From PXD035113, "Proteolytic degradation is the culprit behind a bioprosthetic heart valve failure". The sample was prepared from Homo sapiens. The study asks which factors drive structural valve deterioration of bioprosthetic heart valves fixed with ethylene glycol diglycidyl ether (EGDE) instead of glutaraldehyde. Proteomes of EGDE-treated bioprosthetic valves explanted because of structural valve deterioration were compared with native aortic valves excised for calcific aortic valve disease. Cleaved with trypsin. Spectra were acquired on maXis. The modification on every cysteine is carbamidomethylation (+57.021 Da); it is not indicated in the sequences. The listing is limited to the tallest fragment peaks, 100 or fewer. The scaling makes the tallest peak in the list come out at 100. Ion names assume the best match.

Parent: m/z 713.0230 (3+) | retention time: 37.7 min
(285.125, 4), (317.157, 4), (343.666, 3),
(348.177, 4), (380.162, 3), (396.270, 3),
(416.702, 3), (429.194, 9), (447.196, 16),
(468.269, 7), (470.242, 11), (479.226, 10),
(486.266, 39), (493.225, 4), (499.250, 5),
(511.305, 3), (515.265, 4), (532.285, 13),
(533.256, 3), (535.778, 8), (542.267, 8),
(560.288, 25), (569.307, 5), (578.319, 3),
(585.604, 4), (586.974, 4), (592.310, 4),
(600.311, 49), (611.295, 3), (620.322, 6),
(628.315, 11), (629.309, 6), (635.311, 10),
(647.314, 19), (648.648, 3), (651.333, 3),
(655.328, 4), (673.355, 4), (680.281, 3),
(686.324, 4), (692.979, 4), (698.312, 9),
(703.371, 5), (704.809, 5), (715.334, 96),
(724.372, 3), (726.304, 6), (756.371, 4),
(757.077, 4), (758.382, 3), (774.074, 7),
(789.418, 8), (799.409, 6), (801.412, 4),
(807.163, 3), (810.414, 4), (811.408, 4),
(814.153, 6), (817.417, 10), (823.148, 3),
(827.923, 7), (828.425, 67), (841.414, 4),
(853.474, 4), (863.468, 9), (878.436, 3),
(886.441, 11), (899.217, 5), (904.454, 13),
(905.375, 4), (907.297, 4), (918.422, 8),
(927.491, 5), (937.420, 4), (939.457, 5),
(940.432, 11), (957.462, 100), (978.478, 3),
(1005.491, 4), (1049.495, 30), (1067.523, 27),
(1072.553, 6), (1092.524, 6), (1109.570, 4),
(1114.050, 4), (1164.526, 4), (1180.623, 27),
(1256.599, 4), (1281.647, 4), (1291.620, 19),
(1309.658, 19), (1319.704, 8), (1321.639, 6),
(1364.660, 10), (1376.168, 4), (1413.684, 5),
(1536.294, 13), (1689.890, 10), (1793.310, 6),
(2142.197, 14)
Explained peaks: 486.266: y5, 600.311: y6 +N, 715.334: y7 +D, 828.425: y8 +L, 957.462: y9 +E, 479.226: y9++, 535.778: y10++ +L, 447.196: b6, 560.288: b7 +I, 647.314: b8 +S, 817.417: b10 +GL, 904.454: b11 +S, 1067.523: b12 +Y, 1180.623: b13 +L, 1309.658: b14 +E, 698.312: y7-NH3, 810.414: y8-H2O, 811.408: y8-NH3, 939.457: y9-H2O, 940.432: y9-NH3, 429.194: b6-H2O, 542.267: b7-H2O, 629.309: b8-H2O, 686.324: b9-H2O, 799.409: b10-H2O, 886.441: b11-H2O, 1049.495: b12-H2O, 1291.620: b14-H2O, 532.285: a7, 1281.647: a14
First choice: GGGAGFISGLSYLELDNPAGNK - 0.99
Modifications: none
Molecular formula: C94H145N25O32
Calculated monoisotopic mass: 2136.0487 Da
Precursor mass error: -0.7 ppm
Backbone bonds with an ion: 11 of 21
Organism: Homo sapiens